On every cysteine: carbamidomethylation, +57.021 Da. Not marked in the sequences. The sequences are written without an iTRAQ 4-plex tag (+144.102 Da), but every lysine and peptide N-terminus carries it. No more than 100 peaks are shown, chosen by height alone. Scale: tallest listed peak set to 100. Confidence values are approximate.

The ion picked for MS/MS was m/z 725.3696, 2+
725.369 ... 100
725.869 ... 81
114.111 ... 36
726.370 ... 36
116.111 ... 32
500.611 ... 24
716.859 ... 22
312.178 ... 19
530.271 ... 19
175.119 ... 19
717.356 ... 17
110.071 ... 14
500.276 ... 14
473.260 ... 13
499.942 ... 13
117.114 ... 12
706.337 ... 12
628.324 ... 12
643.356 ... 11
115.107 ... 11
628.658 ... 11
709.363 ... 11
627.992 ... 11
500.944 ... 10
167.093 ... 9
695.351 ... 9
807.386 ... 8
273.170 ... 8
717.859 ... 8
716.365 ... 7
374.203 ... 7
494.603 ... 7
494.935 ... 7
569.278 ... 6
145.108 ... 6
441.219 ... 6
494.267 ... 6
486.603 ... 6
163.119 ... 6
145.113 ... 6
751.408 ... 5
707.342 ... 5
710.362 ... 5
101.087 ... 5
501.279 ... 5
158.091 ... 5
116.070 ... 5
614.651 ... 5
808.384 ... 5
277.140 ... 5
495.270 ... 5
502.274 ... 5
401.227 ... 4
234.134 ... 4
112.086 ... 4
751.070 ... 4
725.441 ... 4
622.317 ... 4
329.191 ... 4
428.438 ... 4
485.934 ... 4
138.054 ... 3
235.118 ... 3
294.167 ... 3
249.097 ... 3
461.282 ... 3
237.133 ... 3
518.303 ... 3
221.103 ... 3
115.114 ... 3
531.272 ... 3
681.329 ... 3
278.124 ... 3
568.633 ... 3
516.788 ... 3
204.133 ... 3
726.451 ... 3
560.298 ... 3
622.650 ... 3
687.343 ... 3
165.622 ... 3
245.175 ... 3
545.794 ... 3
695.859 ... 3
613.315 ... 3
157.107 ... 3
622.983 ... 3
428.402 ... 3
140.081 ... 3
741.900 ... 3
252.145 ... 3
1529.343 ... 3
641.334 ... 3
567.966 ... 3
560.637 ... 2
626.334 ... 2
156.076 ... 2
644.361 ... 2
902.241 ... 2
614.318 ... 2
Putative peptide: QQELTHQEHR
Confidence: 99%
Alternatives: n/a
Formula: C57[13C]3H96N21[15N]O20; Calculated monoisotopic mass: 1448.7242 Da; Share of listed intensity explained: 61%; Cleavages seen: 9 of 9; Protein's organism: Homo sapiens; Observed mass: 1448.725 Da
What each peak is: 110.071: Imm-H | 112.086: Imm-R-NH3 | 114.111: reporter | 115.107: reporter | 115.114: reporter | 116.111: reporter | 117.114: reporter | 145.108: intact tag | 157.107: y1-H2O | 158.091: y1-NH3 | 175.119: y1 | 245.175: a1 | 273.170: b1 | 294.167: y2-H2O | 312.178: y2 | 401.227: b2 | 441.219: y3 | 502.274: a3 | 530.271: b3 | 531.272: b3 M+1 | 569.278: y4 | 626.334: b4-NH3 | 643.356: b4 | 644.361: b4 M+1 | 706.337: y5 | 707.342: y5 M+1 | 716.365: prec-H2O++ | 716.859: prec-NH3++ | 717.356: prec-NH3++ M+1 | 717.859: prec-NH3++ M+2 | 725.369: prec++ | 725.869: prec++ M+1 | 726.370: prec++ M+2 | 807.386: y6 | 808.384: y6 M+1

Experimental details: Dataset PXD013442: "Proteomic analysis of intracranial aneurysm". Sampled organism(s): Homo sapiens. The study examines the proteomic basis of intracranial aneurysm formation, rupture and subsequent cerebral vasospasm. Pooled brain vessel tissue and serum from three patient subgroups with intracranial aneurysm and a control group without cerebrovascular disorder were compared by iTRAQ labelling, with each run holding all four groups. enzyme=trypsin. Note that the data were acquired on LTQ Orbitrap with HCD fragmentation.